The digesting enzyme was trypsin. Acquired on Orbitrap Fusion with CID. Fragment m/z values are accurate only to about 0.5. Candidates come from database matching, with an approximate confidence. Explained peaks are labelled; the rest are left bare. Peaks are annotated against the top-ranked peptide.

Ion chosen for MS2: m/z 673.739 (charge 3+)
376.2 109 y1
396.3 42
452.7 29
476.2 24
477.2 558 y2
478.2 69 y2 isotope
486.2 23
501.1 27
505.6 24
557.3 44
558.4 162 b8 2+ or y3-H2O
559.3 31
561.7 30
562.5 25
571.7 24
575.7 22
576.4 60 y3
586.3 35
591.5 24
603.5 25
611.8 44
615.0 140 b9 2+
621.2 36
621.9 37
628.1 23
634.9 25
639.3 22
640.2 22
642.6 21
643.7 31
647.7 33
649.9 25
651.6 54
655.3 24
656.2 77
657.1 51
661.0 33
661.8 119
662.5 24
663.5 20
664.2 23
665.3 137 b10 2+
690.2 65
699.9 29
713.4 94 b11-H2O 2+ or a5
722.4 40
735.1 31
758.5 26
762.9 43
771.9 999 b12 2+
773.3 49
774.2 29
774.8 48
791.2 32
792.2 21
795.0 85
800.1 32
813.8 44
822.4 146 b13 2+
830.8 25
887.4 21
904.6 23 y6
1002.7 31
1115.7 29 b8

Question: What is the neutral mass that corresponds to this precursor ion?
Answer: The m/z less the proton mass (1.00728), all multiplied by 3, is 2018.195 Da.

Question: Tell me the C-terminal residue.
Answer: Lysine (K)

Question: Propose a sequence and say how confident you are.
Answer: [TMT6plex]-LGNNLFNILTNVTK[TMT6plex]
ID confidence: 0.99
Lower-ranked matches: n/a

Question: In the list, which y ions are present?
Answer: y1, y2, y3 and y6.

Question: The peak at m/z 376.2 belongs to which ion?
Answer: The m/z 376.2 peak is y1, meaning the last residue (K), charge 1+.